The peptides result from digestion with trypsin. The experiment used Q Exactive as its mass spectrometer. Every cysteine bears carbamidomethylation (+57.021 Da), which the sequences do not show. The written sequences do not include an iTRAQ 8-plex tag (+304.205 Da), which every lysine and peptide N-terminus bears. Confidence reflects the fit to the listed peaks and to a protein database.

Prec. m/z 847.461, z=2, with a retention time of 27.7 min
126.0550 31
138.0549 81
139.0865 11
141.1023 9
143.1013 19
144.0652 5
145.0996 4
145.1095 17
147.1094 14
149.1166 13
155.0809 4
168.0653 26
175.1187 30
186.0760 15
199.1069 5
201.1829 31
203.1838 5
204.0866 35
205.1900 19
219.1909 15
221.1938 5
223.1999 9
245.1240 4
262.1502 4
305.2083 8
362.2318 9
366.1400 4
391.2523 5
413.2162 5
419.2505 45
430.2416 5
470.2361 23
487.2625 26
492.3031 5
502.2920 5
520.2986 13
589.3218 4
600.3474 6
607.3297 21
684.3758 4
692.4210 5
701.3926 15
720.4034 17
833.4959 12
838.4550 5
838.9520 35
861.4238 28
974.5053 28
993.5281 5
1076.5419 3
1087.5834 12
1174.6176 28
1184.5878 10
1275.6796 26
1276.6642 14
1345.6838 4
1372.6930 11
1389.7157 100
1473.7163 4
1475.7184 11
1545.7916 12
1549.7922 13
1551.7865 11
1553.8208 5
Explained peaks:
  175.1187 y1
  262.1502 y2
  430.2416 y4
  487.2625 y5
  600.3474 y6
  701.3926 y7
  861.4238 y8
  974.5053 y9
  1087.5834 y10
  1174.6176 y11
  1275.6796 y12
  419.2505 b1
  520.2986 b2
  607.3297 b3
  833.4959 b5
  993.5281 b6
  245.1240 y2-17
  413.2162 y4-17
  470.2361 y5-17
  684.3758 y7-17
  502.2920 b2-18
  589.3218 b3-18
  492.3031 a2
  838.4550 prec-18(2+)
  838.9520 prec-17(2+)
Best hit: NTSIICTIGPASR (99%)
Formula: C64[13C]7H124N21[15N]O23S
Matched intensity: 39%
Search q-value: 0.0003
Measured neutral mass: 1692.907 Da
Order taken from the database: P10-A11